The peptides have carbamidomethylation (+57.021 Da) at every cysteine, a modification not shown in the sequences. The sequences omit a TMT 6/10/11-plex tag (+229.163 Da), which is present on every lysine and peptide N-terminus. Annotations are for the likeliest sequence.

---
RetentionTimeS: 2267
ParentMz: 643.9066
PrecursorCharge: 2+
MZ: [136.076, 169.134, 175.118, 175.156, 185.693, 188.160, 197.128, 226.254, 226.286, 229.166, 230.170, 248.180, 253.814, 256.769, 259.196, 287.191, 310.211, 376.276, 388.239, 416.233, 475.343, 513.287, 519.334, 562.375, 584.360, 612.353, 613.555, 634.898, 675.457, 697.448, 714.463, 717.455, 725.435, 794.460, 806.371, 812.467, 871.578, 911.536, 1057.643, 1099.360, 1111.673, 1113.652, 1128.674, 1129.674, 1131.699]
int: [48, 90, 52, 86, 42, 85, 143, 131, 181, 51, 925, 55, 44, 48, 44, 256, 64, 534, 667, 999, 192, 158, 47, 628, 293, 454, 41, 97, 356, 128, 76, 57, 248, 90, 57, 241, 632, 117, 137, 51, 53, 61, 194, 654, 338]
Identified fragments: 169.134 -> internal PV-CO | 197.128 -> internal PV | 230.170 -> whole tag | 259.196 -> a1+ | 287.191 -> b1+ | 310.211 -> internal PVI | 376.276 -> y1+ | 388.239 -> a2+ | 416.233 -> b2+ | 475.343 -> y2+ | 513.287 -> b3+ | 562.375 -> y3+ | 584.360 -> a4+ | 612.353 -> b4+ | 634.898 -> precursor-H2O++ | 675.457 -> y4+ | 725.435 -> b5+ | 794.460 -> b6-H2O+ | 812.467 -> b6+ | 871.578 -> y6+ | 911.536 -> b7+
Top hit: GEPVISVK
Chance of being right: 0.99
Modifications: only the fixed ones
Calculated monoisotopic mass: 1285.8011 Da
Error: -1.9 ppm
Intensity explained: 73%
Protein: Scaffold attachment factor B2 (SAFB2, Q14151)
Measured neutral mass: 1285.799 Da

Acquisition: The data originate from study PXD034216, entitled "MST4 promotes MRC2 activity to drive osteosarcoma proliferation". The sample comes from Homo sapiens. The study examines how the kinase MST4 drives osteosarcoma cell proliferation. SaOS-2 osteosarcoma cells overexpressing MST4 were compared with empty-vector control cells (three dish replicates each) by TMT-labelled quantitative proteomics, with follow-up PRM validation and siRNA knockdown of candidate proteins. The protease here was trypsin. The instrument in this experiment was Orbitrap Fusion; ions were fragmented by HCD.